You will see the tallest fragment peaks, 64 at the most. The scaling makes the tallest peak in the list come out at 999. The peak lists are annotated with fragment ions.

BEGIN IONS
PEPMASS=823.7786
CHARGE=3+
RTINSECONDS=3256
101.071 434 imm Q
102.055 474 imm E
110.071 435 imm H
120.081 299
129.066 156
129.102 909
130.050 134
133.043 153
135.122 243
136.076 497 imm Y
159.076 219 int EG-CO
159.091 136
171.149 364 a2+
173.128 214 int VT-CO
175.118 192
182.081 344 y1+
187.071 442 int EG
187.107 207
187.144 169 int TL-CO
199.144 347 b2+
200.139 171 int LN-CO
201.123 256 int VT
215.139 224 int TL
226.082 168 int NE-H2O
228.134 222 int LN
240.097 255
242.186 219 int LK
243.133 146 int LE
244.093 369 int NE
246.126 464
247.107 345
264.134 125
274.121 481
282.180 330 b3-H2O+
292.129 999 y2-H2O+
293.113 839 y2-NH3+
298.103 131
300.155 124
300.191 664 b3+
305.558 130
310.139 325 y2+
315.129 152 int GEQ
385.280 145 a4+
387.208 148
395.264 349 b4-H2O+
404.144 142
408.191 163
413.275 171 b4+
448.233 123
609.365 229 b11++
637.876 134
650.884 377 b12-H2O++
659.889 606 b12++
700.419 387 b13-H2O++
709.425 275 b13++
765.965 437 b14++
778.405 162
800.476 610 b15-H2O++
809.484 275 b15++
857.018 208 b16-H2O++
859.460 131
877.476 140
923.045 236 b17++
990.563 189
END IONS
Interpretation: VVTLKPTVLEHTVISLNEGEQY - very strong
Calculated mass: 2468.3163 Da; Explained intensity: 70%; Cleavages seen: 11 of 21; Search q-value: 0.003; Source protein: Titin (Ttn, A2ASS6); Position in protein: 31473-31494; Species: Mus musculus; Observed mass: 2468.314 Da; Stretches of unproven order: K5-H11, L16-N17, E18-E20

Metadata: The analysed material came from Mus musculus. Sample conditions: treatment: pulsed SILAC heavy lysine diet. The digest was prepared with trypsin. Fragmentation was carried out by HCD.